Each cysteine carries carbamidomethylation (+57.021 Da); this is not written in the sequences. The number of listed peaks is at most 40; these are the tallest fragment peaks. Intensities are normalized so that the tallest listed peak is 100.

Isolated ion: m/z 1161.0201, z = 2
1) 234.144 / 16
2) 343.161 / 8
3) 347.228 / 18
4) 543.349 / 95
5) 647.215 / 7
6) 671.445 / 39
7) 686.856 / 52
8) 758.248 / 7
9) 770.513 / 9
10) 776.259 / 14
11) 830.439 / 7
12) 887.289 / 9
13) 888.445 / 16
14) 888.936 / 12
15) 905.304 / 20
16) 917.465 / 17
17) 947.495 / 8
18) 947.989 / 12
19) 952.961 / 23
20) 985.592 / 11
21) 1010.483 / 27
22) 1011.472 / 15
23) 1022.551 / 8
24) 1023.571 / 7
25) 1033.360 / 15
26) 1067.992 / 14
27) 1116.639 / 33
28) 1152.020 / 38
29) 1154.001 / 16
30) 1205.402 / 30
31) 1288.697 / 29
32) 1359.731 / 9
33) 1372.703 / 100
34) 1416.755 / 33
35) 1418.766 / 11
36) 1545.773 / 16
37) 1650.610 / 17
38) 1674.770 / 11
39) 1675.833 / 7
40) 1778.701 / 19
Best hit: GEDDETEEGAGDMSQVKPVLSK (high)
Modified residues: none
Molecular formula: C94H153N25O41S
Calculated mass: 2320.0377 Da
Mass error: -5.2 ppm
Backbone bonds with an ion: 16 of 21
Residues the ladder does not order: G1-E2, G11-D12, S14-Q15, P18-V19, S21-K22
Annotated peaks: 234.144 -> y2 | 347.228 -> y3 | 543.349 -> y5 | 671.445 -> y6 | 770.513 -> y7 | 985.592 -> y9 | 1116.639 -> y10 | 1288.697 -> y12 | 1359.731 -> y13 | 1416.755 -> y14 | 1545.773 -> y15 | 888.445 -> y17^2 | 952.961 -> y18^2 | 1010.483 -> y19^2 | 1067.992 -> y20^2 | 647.215 -> b6 | 776.259 -> b7 | 905.304 -> b8 | 1033.360 -> b10 | 1205.402 -> b12 | 1650.610 -> b16 | 1778.701 -> b17 | 758.248 -> b7-18 | 887.289 -> b8-18 | 1152.020 -> p-18^2

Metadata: Species: Homo sapiens. Precursors were fragmented using HCD.